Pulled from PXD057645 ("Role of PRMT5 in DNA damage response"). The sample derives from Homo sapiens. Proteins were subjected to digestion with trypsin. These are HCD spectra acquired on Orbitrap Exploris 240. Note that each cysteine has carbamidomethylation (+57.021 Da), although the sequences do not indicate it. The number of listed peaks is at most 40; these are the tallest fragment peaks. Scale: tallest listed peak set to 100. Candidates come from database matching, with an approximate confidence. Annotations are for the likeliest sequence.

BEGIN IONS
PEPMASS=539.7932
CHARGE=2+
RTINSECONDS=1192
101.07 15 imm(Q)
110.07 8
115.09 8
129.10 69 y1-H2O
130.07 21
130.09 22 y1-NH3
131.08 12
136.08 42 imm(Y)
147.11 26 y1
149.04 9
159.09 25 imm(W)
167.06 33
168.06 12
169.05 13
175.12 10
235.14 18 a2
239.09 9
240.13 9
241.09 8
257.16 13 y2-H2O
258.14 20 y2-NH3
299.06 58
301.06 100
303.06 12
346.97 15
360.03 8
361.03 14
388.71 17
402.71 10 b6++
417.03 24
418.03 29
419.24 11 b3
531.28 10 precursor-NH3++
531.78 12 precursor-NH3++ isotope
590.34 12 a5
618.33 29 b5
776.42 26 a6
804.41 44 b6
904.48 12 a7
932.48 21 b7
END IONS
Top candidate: YVRQAWQK (probable, 90%)
Chemical formula: C50H75N15O12
Precursor mass error: -0.1 ppm
Cleavages seen: 4 of 7
From protein: Large ribosomal subunit protein eL14 (RPL14, P50914)
Location: 72-79
Taxon: Homo sapiens
Order not fixed by the main ion series: Y1-R3, Q4-A5